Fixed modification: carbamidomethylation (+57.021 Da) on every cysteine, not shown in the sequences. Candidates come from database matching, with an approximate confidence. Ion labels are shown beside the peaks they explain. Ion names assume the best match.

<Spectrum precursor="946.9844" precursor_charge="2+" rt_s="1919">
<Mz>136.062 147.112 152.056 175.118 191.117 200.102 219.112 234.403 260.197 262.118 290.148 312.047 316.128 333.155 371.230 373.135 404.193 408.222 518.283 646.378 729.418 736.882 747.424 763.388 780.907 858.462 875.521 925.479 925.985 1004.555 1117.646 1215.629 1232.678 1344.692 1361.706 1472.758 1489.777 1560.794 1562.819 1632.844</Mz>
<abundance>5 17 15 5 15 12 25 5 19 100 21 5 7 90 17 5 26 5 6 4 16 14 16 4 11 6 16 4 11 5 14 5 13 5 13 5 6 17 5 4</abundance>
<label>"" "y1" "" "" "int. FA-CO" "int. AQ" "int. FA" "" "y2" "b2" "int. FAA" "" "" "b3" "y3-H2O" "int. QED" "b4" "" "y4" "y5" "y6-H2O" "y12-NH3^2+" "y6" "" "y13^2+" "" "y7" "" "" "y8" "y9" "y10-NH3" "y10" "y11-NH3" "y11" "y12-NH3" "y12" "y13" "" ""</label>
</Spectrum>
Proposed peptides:
  (carb)-AFAAQEDLEKTKEELK, probability 99%
Modified residues: carbamylation on the N-terminus | Error: +0.8 ppm | Intensity explained: 86% | Bond coverage: 13 of 15 | Source protein: Radixin (RDX, P35241) | Position in protein: 449-464 | Taxon: Homo sapiens | Neutral mass: 1891.954 Da | Residues the ladder does not order: A1-F2

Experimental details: The sample under study is from Homo sapiens. Conditions of this sample: material: lung tissue; clinical group: adjacent non-tumor lung; method: label-free LC-MS/MS, Q Exactive, basic reversed-phase fractionation; fraction: bRPLC fraction 05. The proteins were cleaved with trypsin. The experiment used HCD for fragmentation.